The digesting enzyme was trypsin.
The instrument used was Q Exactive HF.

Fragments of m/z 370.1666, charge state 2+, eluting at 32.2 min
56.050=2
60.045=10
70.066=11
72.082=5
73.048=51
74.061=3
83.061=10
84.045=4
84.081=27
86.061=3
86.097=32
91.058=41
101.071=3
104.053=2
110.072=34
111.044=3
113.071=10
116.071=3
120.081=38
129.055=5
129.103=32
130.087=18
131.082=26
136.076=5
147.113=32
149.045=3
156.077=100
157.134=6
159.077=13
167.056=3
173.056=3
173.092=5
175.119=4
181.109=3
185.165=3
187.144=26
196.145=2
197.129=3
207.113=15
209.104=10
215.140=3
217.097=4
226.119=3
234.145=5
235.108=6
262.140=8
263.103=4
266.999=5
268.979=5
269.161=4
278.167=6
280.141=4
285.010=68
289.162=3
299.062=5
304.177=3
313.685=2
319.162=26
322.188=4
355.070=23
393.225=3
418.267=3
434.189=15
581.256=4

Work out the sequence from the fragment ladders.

The precursor ion (m/z 370.1666, charge 2+) has a neutral mass of 738.319 Da.

y series read C-terminus first; origin at water plus a proton (19.018):
y1 147.113: +128.095 = K
y2 262.140: +115.027 = D
y3 319.162: +57.022 = G
y4 434.189: +115.027 = D
y5 581.256: +147.067 = F
The whole peptide (MH+) lies 158.07 above the last y ion, matching a gap that fits A + S, or G + T (order open)

What the steps support is (158.07 Da)FDGDK; they leave the rest open.

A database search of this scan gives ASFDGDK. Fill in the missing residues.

- AS: calculated 158.069, observed 158.07
Peptide mass: 738.318 Da (calculated).

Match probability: 98%
Interpreted peaks: 147.113 [y1]; 262.140 [y2]; 319.162 [y3]; 434.189 [y4]; 581.256 [y5]; 159.077 [b2]; 129.103 [y1-H2O]; 130.087 [y1-NH3]; 131.082 [a2]; 60.045 [S immonium]; 84.081 [K-NH3 immonium]; 120.081 [F immonium]